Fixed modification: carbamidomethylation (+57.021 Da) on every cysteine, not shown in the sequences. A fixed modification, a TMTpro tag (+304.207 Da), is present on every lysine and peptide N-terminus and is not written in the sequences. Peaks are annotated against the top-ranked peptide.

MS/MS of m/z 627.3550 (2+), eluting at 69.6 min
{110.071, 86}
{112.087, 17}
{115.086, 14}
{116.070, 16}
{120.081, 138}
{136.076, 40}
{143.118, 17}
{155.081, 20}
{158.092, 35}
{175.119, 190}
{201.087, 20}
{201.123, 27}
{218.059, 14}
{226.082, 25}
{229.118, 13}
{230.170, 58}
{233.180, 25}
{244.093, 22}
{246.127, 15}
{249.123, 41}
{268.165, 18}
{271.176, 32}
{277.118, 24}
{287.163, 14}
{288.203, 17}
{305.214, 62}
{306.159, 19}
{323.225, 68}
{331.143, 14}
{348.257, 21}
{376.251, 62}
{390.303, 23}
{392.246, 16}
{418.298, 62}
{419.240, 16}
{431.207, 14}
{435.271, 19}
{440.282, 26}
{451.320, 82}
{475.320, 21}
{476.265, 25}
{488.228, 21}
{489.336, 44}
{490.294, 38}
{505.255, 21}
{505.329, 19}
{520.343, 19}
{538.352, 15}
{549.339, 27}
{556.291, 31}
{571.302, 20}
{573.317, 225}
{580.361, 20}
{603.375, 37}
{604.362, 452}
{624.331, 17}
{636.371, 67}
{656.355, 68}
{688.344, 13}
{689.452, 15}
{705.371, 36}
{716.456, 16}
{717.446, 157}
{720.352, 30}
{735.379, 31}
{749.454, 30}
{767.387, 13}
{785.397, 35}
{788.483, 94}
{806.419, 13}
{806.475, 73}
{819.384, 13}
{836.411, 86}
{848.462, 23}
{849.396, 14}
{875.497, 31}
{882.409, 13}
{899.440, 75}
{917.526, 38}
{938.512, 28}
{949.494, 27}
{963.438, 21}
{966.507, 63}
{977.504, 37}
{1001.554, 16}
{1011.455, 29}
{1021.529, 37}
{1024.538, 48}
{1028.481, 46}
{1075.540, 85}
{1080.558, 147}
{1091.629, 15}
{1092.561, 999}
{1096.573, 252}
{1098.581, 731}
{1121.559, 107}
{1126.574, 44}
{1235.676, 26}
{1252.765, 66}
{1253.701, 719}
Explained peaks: y1 +R (175.119), y2 +I (288.203), y4 +GC (505.255), y6 +SL (705.371), y7 +M (836.411), b1 +L (418.298), b2 +M (549.339), b3 +S (636.371), b4 +L (749.454), b5 +G (806.475), b6 +C (966.507), y1-NH3 (158.092), y2-NH3 (271.176), y3-NH3 (431.207), y4-NH3 (488.228), y6-NH3 (688.344), y7-NH3 (819.384), a1 (390.303), a6 (938.512), prec (1253.701), imm. R-NH3 (112.087), cleaved tag (305.214)
First choice: LMSLGCIR (high)
PTMs: only the fixed ones
Elemental formula: C47[13C]7H97N13[15N]2O14S2
Share of listed intensity explained: 23%

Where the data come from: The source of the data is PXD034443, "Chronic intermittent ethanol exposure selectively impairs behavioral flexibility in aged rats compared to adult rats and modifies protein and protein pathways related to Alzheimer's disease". Source species: Rattus norvegicus. Sample conditions: material: hippocampus; time: young adult (8 weeks old at start); tmt mix: ethanol gavage and water gavage rats; fraction: 20. Cleavage enzyme: trypsin. The spectra were recorded on Q Exactive HF.